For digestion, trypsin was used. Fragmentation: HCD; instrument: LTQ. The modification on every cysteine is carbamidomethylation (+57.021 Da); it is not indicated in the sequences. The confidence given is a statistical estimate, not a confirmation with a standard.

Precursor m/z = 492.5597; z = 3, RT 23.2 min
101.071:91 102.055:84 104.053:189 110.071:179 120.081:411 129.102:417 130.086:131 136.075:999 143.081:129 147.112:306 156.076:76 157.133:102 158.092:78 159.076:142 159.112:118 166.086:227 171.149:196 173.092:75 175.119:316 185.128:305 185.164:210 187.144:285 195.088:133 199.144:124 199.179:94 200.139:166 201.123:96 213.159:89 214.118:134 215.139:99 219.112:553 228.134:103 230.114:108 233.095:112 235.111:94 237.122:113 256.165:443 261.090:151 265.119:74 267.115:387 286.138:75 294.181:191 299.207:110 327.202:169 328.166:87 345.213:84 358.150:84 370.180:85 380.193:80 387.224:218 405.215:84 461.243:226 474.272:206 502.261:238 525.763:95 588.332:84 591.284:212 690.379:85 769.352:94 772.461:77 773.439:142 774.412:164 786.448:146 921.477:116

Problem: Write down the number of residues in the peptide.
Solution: It has 12 residues.

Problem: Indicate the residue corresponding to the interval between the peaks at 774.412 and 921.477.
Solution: They sit 147.065 apart, and that matches phenylalanine (F) (residue mass 147.068).

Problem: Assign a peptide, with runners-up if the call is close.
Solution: {"YMMEFGSKPTER": 0.99}

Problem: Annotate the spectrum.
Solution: imm Y = 136.075, imm F = 120.081, a(2) = 267.115, y(1) = 175.119, y(4) = 502.261, y(8)++ = 461.243, y(10)++ = 591.284, imm M = 104.053, internal KPT = 327.202, y(7) = 774.412, y(8) = 921.477, y(9)++ = 525.763, imm E = 102.055, y(1)-NH3 = 158.092

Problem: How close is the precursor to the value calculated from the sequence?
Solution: The m/z should be 492.5601 in theory, so the error is -0.8 ppm.

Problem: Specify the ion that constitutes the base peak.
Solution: m/z 136.075 is labelled imm Y, which refers to the immonium ion of tyrosine.

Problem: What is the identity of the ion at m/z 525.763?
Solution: The peak at m/z 525.763 is y(9)++: the last 9 residues (EFGSKPTER), charge 2+.

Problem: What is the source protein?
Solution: [Pyruvate dehydrogenase (acetyl-transferring)] kinase, mitochondrial (PDK, Q9SBJ1), residues 33 to 44 (shared; other genes: 1).